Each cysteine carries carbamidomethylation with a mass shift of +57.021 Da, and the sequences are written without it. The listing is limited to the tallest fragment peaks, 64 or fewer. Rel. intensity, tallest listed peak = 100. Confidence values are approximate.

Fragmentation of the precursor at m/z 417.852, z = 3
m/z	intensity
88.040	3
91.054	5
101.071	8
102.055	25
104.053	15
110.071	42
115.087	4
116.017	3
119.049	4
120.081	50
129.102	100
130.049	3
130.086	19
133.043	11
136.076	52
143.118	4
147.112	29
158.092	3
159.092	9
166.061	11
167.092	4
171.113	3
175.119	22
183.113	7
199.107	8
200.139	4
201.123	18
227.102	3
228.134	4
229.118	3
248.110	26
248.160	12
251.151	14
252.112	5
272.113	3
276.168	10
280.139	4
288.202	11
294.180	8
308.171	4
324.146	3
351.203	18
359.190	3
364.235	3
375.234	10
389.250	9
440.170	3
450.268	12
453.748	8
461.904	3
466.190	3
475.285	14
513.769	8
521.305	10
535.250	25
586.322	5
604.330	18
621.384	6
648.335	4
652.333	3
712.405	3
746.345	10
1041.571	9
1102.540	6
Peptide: AAHCMCAVGFK [firm]
PTMs: only the fixed ones | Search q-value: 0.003 | Species: Nematostella vectensis | Order not fixed by the main ion series: A1-H3, M5-C6
Explained peaks:
104.053  imm. M
110.071  imm. H
115.087  a2
120.081  imm. F
129.102  y1-H2O
130.086  y1-NH3
133.043  imm. C(cam)
147.112  y1
228.134  int AVG
276.168  y2-H2O
280.139  b3
294.180  y2
351.203  y3
440.170  b4
450.268  y4
521.305  y5

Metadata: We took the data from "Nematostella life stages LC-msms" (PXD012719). The sample was sourced from Nematostella vectensis. The digesting enzyme was trypsin. Instrument for these spectra: Q Exactive. Peaks come from MaxQuant's processed lists, in which most multiply charged fragments are given as 1+.